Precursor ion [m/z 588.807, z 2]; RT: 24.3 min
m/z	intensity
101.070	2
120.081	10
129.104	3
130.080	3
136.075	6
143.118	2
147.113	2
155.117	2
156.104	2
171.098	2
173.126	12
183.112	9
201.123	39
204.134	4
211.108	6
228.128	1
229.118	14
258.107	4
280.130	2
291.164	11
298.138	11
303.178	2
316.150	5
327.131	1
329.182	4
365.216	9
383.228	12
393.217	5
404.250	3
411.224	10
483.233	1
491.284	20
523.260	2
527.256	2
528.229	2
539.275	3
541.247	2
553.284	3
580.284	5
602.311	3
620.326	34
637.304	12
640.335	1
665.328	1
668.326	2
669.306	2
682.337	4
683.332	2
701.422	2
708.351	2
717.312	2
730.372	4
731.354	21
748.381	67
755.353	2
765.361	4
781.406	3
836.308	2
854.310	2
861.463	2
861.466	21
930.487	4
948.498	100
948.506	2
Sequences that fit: {"EVSIQESLSGK": "99%"}
Modified residues: none
Intensity explained: 74%
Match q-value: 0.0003
Protein: Protein SIEVE ELEMENT OCCLUSION B-like (E5676_scaffold216G001780, A0A5A7UNM6)
Residues: 338-348
Species: Cucumis melo
Order taken from the database: E1-V2
Fragment annotation: Q immonium = 101.070; y1-H2O = 129.104; y1 = 147.113; a2 = 201.123; y2 = 204.134; b2-H2O = 211.108; b2 = 229.118; internal QE = 258.107; y3 = 291.164; b3-H2O = 298.138; b3 = 316.150; internal SIQ = 329.182; y4 = 404.250; b4-H2O = 411.224; y5 = 491.284; y6-H2O = 602.311; y6 = 620.326; b6-H2O = 668.326; b6-NH3 = 669.306; y7-H2O = 730.372; y7-NH3 = 731.354; y7 = 748.381; b7-H2O = 755.353; y8 = 861.466; y9-H2O = 930.487; y9 = 948.498

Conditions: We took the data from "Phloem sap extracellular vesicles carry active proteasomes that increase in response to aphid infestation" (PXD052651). Organism of origin: Cucumis melo var. momordica. The digestion used trypsin. Note that the instrument was TripleTOF 5600.